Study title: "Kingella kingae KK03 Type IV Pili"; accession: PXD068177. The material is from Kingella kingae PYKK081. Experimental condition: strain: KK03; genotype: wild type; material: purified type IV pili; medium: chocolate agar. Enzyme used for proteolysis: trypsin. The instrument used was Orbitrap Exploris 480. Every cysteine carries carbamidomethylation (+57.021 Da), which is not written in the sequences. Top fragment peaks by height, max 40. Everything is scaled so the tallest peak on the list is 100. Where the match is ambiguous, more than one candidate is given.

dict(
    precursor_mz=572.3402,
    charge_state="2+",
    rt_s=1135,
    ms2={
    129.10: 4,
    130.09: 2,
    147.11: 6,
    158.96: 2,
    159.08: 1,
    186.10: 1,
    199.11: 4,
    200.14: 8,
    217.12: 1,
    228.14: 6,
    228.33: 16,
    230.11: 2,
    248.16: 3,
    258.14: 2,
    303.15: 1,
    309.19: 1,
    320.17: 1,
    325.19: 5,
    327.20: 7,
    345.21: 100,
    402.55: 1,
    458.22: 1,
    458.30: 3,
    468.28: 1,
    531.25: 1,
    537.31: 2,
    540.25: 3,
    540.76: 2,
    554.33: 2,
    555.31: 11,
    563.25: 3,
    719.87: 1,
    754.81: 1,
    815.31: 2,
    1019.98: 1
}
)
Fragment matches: {"147.11": "y1", "248.16": "y2", "345.21": "y3", "458.30": "y4", "129.10": "y1-H2O", "130.09": "y1-NH3", "327.20": "y3-H2O", "199.11": "int PT"}
Sequence: IQKNTTIPTK (0.75) / other (0.25)
Neutral mass: 1142.666 Da